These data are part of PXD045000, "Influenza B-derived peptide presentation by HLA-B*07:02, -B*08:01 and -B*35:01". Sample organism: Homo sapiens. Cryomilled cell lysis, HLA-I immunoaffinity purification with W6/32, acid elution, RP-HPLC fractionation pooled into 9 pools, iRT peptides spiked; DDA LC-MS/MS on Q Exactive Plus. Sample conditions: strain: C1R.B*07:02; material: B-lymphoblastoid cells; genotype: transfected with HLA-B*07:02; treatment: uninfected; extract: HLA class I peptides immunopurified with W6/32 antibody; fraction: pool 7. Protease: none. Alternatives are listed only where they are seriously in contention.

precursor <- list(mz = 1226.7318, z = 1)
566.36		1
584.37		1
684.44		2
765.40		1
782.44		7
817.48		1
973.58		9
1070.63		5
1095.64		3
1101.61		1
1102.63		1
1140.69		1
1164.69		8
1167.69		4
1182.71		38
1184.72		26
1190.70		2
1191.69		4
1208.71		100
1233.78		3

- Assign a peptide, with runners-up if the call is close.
  RPRRTDLTVL (prob. 0.99)

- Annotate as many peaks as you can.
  {"y7+": 817.48, "y8+": 973.58, "y9+": 1070.63, "b4+": 566.36, "b6+": 782.44, "b9+": 1095.64, "b6-NH3+": 765.40}

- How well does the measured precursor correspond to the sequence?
  That is an error of -0.8 ppm, since the calculated m/z is 1226.7328.